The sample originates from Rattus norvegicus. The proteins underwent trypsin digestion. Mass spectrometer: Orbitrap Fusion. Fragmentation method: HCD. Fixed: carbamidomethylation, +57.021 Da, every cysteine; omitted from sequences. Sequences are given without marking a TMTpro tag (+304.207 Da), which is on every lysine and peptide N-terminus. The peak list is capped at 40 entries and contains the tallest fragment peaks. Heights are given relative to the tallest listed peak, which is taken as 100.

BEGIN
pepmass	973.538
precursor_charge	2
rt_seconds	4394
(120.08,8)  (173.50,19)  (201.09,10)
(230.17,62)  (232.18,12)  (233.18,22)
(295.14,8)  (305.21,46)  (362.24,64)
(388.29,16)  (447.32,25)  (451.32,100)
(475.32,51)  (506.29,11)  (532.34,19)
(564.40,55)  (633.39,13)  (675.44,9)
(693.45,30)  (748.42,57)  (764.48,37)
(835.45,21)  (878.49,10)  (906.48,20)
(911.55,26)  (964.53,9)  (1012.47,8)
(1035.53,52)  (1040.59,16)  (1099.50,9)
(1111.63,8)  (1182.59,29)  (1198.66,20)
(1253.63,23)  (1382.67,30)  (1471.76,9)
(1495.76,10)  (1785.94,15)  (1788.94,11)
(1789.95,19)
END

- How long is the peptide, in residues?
  It has 13 residues.

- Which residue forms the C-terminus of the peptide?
  Lysine, i.e. K.

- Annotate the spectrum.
  120.08 immonium F | 201.09 internal AE | 305.21 cleaved tag | 362.24 b1 | 447.32 a2 | 451.32 y1 | 475.32 b2 | 532.34 b3 | 564.40 y2 | 633.39 b4 | 675.44 y3-18 | 693.45 y3 | 748.42 b5 | 764.48 y4 | 835.45 b6 | 878.49 a7 | 906.48 b7 | 911.55 y5 | 964.53 parent-18^2 | 1035.53 b8 | 1040.59 y6 | 1111.63 y7 | 1182.59 b9 | 1198.66 y8 | 1253.63 b10 | 1382.67 b11 | 1471.76 y11 | 1495.76 b12

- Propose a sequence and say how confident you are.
  GIGTDSAEFAELK 0.99

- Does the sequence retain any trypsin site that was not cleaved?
  None.

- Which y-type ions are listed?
  y1, y2, y3, y4, y5, y6, y7, y8 and y11.

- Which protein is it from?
  CAP-Gly domain-containing linker protein 1 (Clip1, Q9JK25), residues 636 to 648 (shared; other genes: 1).